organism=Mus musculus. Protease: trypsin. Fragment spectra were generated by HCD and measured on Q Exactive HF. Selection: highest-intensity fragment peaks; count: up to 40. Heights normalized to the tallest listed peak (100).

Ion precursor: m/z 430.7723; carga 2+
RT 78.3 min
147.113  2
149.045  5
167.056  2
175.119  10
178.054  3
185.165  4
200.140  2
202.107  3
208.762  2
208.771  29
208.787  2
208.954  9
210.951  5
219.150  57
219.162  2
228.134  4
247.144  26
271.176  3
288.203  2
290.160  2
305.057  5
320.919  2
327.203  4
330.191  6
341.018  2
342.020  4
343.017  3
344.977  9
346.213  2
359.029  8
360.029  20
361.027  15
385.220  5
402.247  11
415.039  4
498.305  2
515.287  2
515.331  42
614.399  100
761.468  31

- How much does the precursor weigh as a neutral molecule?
  859.530 Da, obtained as 2 × (m/z − 1.00728).

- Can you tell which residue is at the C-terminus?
  R, arginine.

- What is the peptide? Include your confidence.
  VFVINLR (0.99)

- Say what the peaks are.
  175.119 y1+, 200.140 IN-CO internal, 219.150 a2+, 228.134 IN internal, 247.144 b2+, 271.176 y2-NH3+, 288.203 y2+, 327.203 VIN internal, 346.213 b3+, 385.220 y3-NH3+, 402.247 y3+, 498.305 y4-NH3+, 515.331 y4+, 614.399 y5+, 761.468 y6+

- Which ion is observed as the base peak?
  Ion: y5+. m/z: 614.399. Corresponds to the last 5 residues (VINLR), charge 1+.

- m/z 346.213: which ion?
  m/z 346.213 corresponds to b3+, i.e. the first 3 residues (VFV), charge 1+.

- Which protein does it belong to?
  Complement C1s-1 subcomponent (C1s1, Q8CG14), residues 577 to 583.

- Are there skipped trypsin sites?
  Zero.